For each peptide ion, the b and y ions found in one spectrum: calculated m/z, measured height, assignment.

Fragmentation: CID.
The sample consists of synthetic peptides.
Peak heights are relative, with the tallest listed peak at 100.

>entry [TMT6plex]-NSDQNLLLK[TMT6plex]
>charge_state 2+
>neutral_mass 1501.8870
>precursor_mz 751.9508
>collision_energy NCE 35
1159.688=11 y8
1127.626=27 b8
1072.656=7 y7
1014.542=36 b7
957.629=52 y6
901.458=31 b6
829.571=12 y5
788.374=23 b5
715.528=14 y4
674.331=17 b4
602.444=28 y3
546.272=100 b3
489.360=37 y2
431.245=7 b2
376.276=44 y1
344.213=12 b1
$$$$

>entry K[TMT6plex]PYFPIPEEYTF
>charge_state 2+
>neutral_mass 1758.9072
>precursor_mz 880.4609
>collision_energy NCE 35
1493.788=2 b10
1402.656=2 y11
1330.724=5 b9
1305.604=3 y10
1201.682=4 b8
1142.540=7 y9
995.472=20 y8
975.586=100 b6
862.502=15 b5
797.921=73 b11 2+
785.335=66 y6
765.450=35 b4
747.398=32 b10 2+
665.866=11 b9 2+
618.381=10 b3
601.345=3 b8 2+
559.240=2 y4
536.823=1 b7 2+
488.297=1 b6 2+
455.318=6 b2
$$$$

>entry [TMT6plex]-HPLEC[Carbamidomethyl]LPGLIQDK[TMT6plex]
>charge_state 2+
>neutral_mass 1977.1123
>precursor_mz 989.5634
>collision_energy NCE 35
1611.898=100 y12
1602.851=38 b12
1514.845=4 y11
1487.824=6 b11
1401.761=10 y10
1359.766=13 b10
1272.718=26 y9
1246.682=10 b9
1133.598=4 b8
1112.688=13 y8
1076.576=3 b7
999.604=87 y7
979.523=25 b6
902.551=11 y6
866.439=27 b5
845.529=7 y5
806.453=8 y12 2+
801.929=1 b12 2+
744.416=1 b11 2+
732.445=17 y4
706.409=25 b4
623.844=5 b9 2+
619.361=20 y3
577.366=8 b3
567.302=2 b8 2+
556.847=1 y8 2+
500.305=5 y7 2+
491.303=7 y2
464.282=2 b2
376.276=45 y1
367.229=47 b1
$$$$

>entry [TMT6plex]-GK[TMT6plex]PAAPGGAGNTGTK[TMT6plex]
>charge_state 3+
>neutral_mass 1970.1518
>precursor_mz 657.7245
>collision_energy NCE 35
1336.774=3 b11
1327.717=4 y13
1222.731=3 b10
1165.709=5 b9
1159.627=6 y11
1094.672=3 b8
1088.590=52 y10
1037.651=4 b7
991.537=13 y9
934.516=8 y8
883.577=60 b5
877.494=9 y7
842.991=2 y14 2+
812.539=8 b4
806.457=37 y6
798.449=10 b14 2+
749.435=18 y5
747.925=13 b13 2+
741.502=2 b3
719.414=28 b12 2+
668.891=36 b11 2+
644.450=18 b2
635.393=86 y4
615.836=8 y12 2+
611.869=31 b10 2+
583.358=53 b9 2+
580.317=7 y11 2+
547.840=28 b8 2+
544.799=58 y10 2+
534.345=49 y3
519.329=10 b7 2+
496.272=2 y9 2+
490.818=8 b6 2+
477.323=17 y2
467.761=5 y8 2+
442.292=100 b5 2+
439.251=2 y7 2+
406.773=36 b4 2+
376.276=18 y1
375.221=2 y5 2+
371.255=3 b3 2+
322.728=12 b2 2+
287.192=2 b1
267.676=1 y3 2+
$$$$

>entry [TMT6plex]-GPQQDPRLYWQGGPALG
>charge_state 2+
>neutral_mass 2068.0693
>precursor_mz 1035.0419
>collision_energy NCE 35
1314.695=100 y12
997.526=5 b16 2+
940.984=5 b15 2+
905.465=1 b14 2+
856.939=2 b13 2+
828.428=1 b12 2+
799.917=1 b11 2+
755.389=98 b5
640.362=3 b4
512.303=1 b3
$$$$

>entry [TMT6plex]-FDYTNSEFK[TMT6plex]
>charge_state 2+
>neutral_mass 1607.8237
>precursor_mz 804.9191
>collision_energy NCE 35
1233.562=23 b8
1232.600=26 y8
1117.573=96 y7
1086.494=35 b7
957.452=9 b6
954.509=28 y6
870.419=15 b5
853.462=22 y5
756.377=14 b4
739.419=21 y4
655.329=15 b3
652.387=11 y3
523.344=43 y2
492.266=100 b2
377.239=15 b1
376.276=19 y1
$$$$

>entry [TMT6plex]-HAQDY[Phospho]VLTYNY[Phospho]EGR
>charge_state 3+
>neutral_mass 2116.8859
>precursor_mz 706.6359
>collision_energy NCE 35
1237.582=2 b8
1194.519=1 y9
1136.534=8 b7
1095.451=10 y8
1023.450=17 b6
982.367=40 y7
972.394=3 b13 2+
943.884=3 b12 2+
924.381=6 b5
881.319=37 y6
879.362=10 b11 2+
776.792=2 y11 2+
757.848=12 b10 2+
719.278=18 y10 2+
718.256=32 y5
700.826=9 b9 2+
681.352=13 b4
619.294=26 b8 2+
604.213=13 y4
597.763=5 y9 2+
568.771=22 b7 2+
566.325=3 b3
548.229=16 y8 2+
512.229=100 b6 2+
491.687=20 y7 2+
462.694=71 b5 2+
441.163=7 y6 2+
438.266=1 b2
367.229=1 b1
361.183=4 y3
359.631=2 y5 2+
341.180=3 b4 2+
232.140=3 y2
$$$$

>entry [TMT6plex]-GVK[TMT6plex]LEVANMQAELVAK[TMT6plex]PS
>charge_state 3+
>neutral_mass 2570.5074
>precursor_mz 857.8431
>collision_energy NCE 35
1185.213=19 b16 2+
1171.688=6 y9
1043.630=12 y8
1006.584=44 b15 2+
972.593=25 y7
971.066=81 b14 2+
921.532=100 b13 2+
864.990=62 b12 2+
843.550=12 y6
800.468=50 b11 2+
764.950=44 b10 2+
730.466=25 y5
700.920=31 b9 2+
635.400=19 b8 2+
631.398=31 y4
578.379=6 b7 2+
560.361=6 y3
542.860=6 b6 2+
493.326=12 b5 2+
$$$$

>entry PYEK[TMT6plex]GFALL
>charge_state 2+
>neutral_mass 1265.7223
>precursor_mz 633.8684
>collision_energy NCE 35
1135.635=2 b8
1022.551=5 b7
1006.613=4 y7
951.514=5 b6
877.571=4 y6
804.445=16 b5
747.424=19 b4
585.342=4 y8 2+
568.321=100 b8 2+
520.313=7 y5
511.779=25 b7 2+
476.260=10 b6 2+
463.292=2 y4
402.726=4 b5 2+
390.166=11 b3
374.216=16 b4 2+
316.223=3 y3
261.123=4 b2
245.186=3 y2
$$$$

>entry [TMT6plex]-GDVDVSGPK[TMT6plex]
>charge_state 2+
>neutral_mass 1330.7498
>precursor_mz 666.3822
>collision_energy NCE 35
1045.573=3 y8
956.489=2 b8
930.546=22 y7
859.436=13 b7
831.477=14 y6
802.414=15 b6
716.450=70 y5
715.382=19 b5
617.382=54 y4
616.314=100 b4
530.350=21 y3
501.287=7 b3
473.328=19 y2
416.242=2 y6 2+
402.219=36 b2
376.276=7 y1
358.729=1 y5 2+
287.192=2 b1
$$$$

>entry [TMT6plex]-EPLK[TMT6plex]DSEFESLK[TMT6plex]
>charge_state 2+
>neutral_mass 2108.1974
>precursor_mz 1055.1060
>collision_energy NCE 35
1750.999=10 y11
1733.936=5 b11
1620.852=2 b10
1540.862=2 y9
1533.820=8 b9
1404.777=3 b8
1257.709=7 b7
1183.604=9 y8
1128.667=1 b6
1068.578=33 y7
1041.635=27 b5
981.545=3 y6
926.608=8 b4
876.003=100 y11 2+
867.472=7 b11 2+
852.503=12 y5
827.477=1 y10 2+
810.930=4 b10 2+
770.935=3 y9 2+
767.414=3 b9 2+
705.434=3 y4
629.358=1 b7 2+
576.392=10 y3
569.350=1 b3
564.837=1 b6 2+
489.360=4 y2
456.266=1 b2
376.276=8 y1
359.213=5 b1
$$$$

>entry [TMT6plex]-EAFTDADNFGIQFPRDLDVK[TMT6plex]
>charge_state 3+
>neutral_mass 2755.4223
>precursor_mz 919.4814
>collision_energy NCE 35
1685.801=3 b13
1538.732=4 b12
1410.674=3 b11
1297.590=4 b10
1240.568=6 b9
1218.704=4 y8
1199.616=23 y19 2+
1191.084=8 b19 2+
1164.097=17 y18 2+
1141.550=100 b18 2+
1093.500=7 b8
1090.563=11 y17 2+
1084.036=2 b17 2+
1071.636=4 y7
1040.039=4 y16 2+
1027.495=21 b16 2+
982.526=62 y15 2+
979.457=41 b7
974.583=2 y6
969.981=8 b15 2+
947.007=6 y14 2+
889.494=79 y13 2+
864.430=6 b6
832.472=6 y12 2+
818.482=4 y5
793.393=39 b5
758.938=5 y11 2+
730.427=4 y10 2+
703.455=10 y4
678.366=4 b4
673.885=2 y9 2+
609.856=3 y8 2+
590.371=2 y3
577.318=9 b3
536.322=3 y7 2+
475.344=56 y2
430.250=7 b2
376.276=11 y1
359.213=9 b1
$$$$